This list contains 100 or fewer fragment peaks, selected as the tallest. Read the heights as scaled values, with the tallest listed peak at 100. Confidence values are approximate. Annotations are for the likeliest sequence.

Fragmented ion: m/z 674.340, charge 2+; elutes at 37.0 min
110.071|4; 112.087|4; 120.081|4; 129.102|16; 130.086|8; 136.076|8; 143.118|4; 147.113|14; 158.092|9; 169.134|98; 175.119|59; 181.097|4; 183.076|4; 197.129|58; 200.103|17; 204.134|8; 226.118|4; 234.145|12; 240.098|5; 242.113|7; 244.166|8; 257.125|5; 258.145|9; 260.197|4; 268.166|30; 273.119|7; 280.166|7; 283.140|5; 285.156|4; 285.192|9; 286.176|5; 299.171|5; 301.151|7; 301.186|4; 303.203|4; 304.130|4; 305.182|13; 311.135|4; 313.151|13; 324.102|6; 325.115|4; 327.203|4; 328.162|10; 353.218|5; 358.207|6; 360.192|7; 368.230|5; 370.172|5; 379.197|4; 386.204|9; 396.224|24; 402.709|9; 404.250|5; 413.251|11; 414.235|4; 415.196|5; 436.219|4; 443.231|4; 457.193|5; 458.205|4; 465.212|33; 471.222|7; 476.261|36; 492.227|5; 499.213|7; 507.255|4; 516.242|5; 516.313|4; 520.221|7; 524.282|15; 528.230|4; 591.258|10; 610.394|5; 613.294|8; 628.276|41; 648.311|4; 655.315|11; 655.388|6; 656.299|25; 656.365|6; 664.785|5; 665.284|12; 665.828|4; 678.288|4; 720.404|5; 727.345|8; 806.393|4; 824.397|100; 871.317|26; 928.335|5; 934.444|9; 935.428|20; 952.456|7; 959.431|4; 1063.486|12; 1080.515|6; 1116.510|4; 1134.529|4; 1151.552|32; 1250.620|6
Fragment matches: 129.102 y1-H2O | 130.086 y1-NH3 | 136.076 immonium Y | 147.113 y1 | 169.134 a2 | 197.129 b2 | 200.103 internal AQ | 226.118 internal QP | 234.145 y2 | 257.125 internal QQ | 268.166 b3 | 299.171 internal VAQ | 305.182 y3 | 324.102 internal YC(+57.02) | 328.162 internal AQQ | 360.192 internal PVY | 368.230 a4 | 379.197 b4-NH3 | 396.224 b4 | 465.212 y4 | 507.255 b5-NH3 | 520.221 internal PVYC(+57.02) | 524.282 b5 | 591.258 internal PVYC(+57.02)A | 628.276 y5 | 665.828 precursor-NH3++ | 678.288 internal PVYC(+57.02)AS | 720.404 b7 | 727.345 y6 | 806.393 y7-H2O | 824.397 y7 | 934.444 y8-H2O | 935.428 y8-NH3 | 952.456 y8 | 1063.486 y9-NH3 | 1080.515 y9 | 1134.529 y10-NH3 | 1151.552 y10 | 1250.620 y11
Candidate: PVAQQPVYC(+57.02)ASK
How sure: confident
Not ruled out: n/a
Chemical formula: C59H94N16O18S | Matched intensity: 59% | Taxon: Homo sapiens | Measured neutral mass: 1346.665 Da | Residues whose order the peaks leave open: none

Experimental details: Organism(s): Homo sapiens. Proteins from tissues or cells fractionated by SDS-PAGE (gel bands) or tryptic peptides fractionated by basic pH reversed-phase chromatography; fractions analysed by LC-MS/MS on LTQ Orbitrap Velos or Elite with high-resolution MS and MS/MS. Fragment ions were generated by HCD.